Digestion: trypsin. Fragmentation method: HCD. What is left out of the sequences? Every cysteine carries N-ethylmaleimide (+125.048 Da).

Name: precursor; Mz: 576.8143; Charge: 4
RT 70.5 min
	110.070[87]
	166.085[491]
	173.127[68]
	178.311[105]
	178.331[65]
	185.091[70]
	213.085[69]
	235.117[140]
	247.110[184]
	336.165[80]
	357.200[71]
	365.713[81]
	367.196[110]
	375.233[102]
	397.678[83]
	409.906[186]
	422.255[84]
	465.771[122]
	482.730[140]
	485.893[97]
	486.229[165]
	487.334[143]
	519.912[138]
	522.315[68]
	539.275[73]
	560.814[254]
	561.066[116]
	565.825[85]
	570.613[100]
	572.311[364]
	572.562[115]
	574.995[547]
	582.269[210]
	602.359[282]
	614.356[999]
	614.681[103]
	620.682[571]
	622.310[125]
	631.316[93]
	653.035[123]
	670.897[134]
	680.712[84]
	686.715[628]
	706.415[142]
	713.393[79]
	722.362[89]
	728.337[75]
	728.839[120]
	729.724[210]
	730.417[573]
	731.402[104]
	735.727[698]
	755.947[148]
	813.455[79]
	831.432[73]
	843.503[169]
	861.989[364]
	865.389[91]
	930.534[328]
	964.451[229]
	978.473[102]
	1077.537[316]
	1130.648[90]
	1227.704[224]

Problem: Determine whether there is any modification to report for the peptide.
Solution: Yes, it has oxidation on M2.

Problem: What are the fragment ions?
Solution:
487.334  y4+
602.359  y5+ +D
730.417  y6+ +Q
365.713  y6++
843.503  y7+ +I
422.255  y7++
930.534  y8+ +S
465.771  y8++
522.315  y9++ +L
1130.648  y10+ +S
565.825  y10++
1227.704  y11+ +P
614.356  y11++
409.906  y11+++
670.897  y12++ +L
706.415  y13++ +A
755.947  y14++ +V
813.455  y15++ +D
861.989  y16++ +P
574.995  y16+++
620.682  y17+++ +H
653.035  y18+++ +P
686.715  y19+++ +T
735.727  y20+++ +M(+15.99)
247.110  b2+ +VM(+15.99)
582.269  b5+ +TPH
397.678  b7++ +PD
964.451  b9+ +VA
482.730  b9++
1077.537  b10+ +L
539.275  b10++
631.316  b12++ +PS
713.393  y6-NH3+
357.200  y6-NH3++
622.310  b12-H2O++
722.362  b14-H2O++
560.814  precursor-CH4SO++++
572.311  precursor-H2O++++
572.562  precursor-NH3++++
185.091  int. PS
213.085  int. PD
235.117  int. PH
336.165  int. TPH
110.070  imm(H)
561.066  precursor-CH4SO++++ isotope

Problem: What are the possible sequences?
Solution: VM(+15.99)TPHPDVALPSLSIQDALRK (confidence 0.99)

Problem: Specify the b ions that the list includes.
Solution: b2, b5, b7, b9, b10 and b12.

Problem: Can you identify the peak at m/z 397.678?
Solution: The peak at m/z 397.678 is b7++: the first 7 residues (VMTPHPD), charge 2+.